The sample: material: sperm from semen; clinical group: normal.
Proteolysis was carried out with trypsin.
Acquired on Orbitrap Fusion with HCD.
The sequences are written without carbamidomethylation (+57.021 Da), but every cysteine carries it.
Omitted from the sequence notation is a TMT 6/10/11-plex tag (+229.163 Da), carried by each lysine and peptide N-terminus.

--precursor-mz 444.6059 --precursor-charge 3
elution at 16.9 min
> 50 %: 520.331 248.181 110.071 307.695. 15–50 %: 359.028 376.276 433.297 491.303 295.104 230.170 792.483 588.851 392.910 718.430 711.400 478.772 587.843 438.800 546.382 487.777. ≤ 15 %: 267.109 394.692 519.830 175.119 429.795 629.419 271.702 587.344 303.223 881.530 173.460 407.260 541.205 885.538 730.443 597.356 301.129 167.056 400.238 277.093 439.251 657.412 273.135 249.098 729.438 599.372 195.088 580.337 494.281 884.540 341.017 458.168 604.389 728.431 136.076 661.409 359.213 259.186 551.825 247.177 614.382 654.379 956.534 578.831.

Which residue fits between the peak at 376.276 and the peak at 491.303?
Peak-to-peak difference 115.027; matches aspartate (D), residue mass 115.027.

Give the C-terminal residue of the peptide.
Lysine, symbol K.

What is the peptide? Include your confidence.
RLDGGLDK
Conf.: 0.99

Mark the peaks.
{"230.170": "intact tag", "307.695": "b3 2+", "376.276": "y1", "478.772": "b7 2+", "491.303": "y2", "597.356": "b3-NH3", "604.389": "y3", "614.382": "b3", "654.379": "b4-NH3", "661.409": "y4", "711.400": "b5-NH3", "718.430": "y5", "728.431": "b5", "956.534": "b7"}